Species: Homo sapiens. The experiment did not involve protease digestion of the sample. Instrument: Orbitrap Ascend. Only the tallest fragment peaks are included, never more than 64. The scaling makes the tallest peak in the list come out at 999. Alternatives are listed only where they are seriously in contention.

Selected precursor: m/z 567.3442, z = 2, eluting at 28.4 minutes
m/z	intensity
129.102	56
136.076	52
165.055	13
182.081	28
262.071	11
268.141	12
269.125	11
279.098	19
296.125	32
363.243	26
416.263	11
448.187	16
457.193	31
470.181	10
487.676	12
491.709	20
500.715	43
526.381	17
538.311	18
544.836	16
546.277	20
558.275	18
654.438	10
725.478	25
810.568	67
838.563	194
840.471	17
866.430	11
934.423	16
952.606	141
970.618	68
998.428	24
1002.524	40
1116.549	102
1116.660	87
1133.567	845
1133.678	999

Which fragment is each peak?
136.076 -> imm(Y), 182.081 -> y1+, 279.098 -> y2-NH3+, 296.125 -> y2+, 363.243 -> b6++, 526.381 -> b4+, 654.438 -> b5+, 725.478 -> b6+, 810.568 -> a7+, 838.563 -> b7+, 952.606 -> b8+, 1133.678 -> p+

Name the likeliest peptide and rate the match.
RKLKQAINY (confidence 99%)